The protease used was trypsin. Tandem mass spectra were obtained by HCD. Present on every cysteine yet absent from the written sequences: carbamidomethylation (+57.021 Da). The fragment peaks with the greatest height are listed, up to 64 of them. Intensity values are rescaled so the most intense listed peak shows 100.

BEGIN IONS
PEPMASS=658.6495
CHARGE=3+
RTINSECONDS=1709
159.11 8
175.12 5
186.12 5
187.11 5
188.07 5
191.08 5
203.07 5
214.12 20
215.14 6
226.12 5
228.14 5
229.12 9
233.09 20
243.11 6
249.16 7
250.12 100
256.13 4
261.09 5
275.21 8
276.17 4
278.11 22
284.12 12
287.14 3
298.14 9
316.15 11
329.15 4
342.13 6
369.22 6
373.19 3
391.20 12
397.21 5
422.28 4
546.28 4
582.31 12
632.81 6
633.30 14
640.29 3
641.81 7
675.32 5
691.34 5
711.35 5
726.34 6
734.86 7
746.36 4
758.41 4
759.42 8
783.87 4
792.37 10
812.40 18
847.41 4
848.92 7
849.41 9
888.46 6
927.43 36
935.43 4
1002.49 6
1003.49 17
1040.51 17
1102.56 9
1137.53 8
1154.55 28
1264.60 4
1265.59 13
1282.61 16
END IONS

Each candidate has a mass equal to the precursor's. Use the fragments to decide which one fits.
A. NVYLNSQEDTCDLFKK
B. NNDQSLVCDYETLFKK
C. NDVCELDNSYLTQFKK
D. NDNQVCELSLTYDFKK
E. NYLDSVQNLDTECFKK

E, namely NYLDSVQNLDTECFKK.

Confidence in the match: confident
Assignments:
- 159.11: int(SV-CO)
- 187.11: int(SV)
- 203.07: int(DS)
- 228.14: int(VQ)
- 229.12: int(LD)
- 243.11: int(QN)
- 250.12: a2
- 261.09: b2-NH3
- 275.21: y2
- 276.17: int(FK)
- 278.11: b2
- 298.14: int(LDS-H2O)
- 316.15: int(LDS)
- 373.19: b3-H2O
- 391.20: b3
- 422.28: y3
- 582.31: y4
- 632.81: y10-H2O²⁺
- 633.30: y10-NH3²⁺
- 641.81: y10²⁺
- 691.34: y11²⁺
- 711.35: y5
- 734.86: y12²⁺
- 783.87: y13-NH3²⁺
- 792.37: y13²⁺
- 812.40: y6
- 848.92: y14²⁺
- 849.41: y14²⁺+i
- 927.43: y7
- 1040.51: y8
- 1137.53: y9-NH3
- 1154.55: y9
- 1264.60: y10-H2O
- 1265.59: y10-NH3
- 1282.61: y10